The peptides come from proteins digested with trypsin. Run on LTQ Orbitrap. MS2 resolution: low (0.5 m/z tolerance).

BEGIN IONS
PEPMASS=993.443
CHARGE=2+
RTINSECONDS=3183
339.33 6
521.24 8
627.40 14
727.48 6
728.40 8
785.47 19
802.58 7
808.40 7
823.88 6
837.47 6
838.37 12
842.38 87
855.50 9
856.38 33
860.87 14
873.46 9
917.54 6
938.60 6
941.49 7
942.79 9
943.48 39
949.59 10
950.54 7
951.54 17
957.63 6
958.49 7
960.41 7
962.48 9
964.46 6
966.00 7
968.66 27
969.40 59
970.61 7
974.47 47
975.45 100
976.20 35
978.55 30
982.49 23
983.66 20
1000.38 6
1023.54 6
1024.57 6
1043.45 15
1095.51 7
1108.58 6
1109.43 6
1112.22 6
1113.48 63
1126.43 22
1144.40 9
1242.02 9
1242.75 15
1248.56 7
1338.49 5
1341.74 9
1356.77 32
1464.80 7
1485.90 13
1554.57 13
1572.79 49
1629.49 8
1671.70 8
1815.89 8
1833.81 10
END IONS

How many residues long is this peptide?
18 residues.

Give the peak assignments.
339.33: y2+ +WK[Label:13C(6)]
627.40: y4+ +C[Carbamidomethyl]Q
728.40: y5+ +T
785.47: y6+ +G
842.38: y7+ +G
943.48: y8+ +T
1000.38: y9+ +G
1113.48: y10+ +I
1242.75: y11+ +E
1356.77: y12+ +N
1485.90: y13+ +E
1572.79: y14+ +S
1671.70: y15+ +V
873.46: b8+
1043.45: b10+ +IG
1144.40: b11+ +T
1833.81: b17+
982.49: y9-H2O+
1095.51: y10-H2O+
727.48: b7-NH3+
855.50: b8-H2O+
856.38: b8-NH3+
968.66: b9-H2O+
969.40: b9-NH3+
1126.43: b11-H2O+
1341.74: b14-H2O+
1815.89: b17-H2O+
958.49: a9+

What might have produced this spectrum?
GPC[Carbamidomethyl]VSENEIGTGGTC[Carbamidomethyl]QWK[Label:13C(6)]
Confidence in the match: very strong, 99%

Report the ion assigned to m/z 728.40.
Ion y5+ is the peak at m/z 728.40: the last 5 residues (TCQWK), charge 1+.

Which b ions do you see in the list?
b8, b10, b11 and b17.